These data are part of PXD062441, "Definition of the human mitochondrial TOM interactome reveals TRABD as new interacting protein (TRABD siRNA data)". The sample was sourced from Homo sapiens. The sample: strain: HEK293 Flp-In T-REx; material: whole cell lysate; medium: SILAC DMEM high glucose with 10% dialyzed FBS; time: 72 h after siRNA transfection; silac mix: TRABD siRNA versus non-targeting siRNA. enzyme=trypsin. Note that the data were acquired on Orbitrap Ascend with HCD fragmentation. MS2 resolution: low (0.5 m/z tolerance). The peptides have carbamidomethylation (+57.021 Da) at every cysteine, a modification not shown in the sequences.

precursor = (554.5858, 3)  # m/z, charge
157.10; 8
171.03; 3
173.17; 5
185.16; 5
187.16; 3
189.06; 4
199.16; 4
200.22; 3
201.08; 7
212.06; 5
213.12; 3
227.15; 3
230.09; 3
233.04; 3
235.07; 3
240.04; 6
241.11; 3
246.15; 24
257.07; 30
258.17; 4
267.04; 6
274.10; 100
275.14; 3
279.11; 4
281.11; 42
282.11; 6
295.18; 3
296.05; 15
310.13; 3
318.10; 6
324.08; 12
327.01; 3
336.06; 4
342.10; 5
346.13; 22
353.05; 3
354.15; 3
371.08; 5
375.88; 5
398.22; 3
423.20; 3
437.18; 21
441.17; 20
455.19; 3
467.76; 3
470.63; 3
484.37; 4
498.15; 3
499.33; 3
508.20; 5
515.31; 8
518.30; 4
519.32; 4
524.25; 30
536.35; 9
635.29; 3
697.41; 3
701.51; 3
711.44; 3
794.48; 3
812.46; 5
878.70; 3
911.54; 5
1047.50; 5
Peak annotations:
y1: 185.16
y5: 635.29
y9: 1047.50
y9^2: 524.25
y9-H2O^2: 515.31
b2-H2O: 240.04
a2: 230.09
Candidate: EQEPMPTVDSHEPR[Label:13C(6)15N(4)]
Assignment confidence: 85%
Not ruled out: anything else (confidence 15%)
Mods: a heavy SILAC label on R14
Molecular formula: C62[13C]6H106N16[15N]4O26S
Mass error: -2.1 ppm
Explained intensity: 11%
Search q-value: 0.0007
Source protein: Jupiter microtubule associated homolog 2 (JPT2, Q9H910)
Precursor neutral mass: 1660.736 Da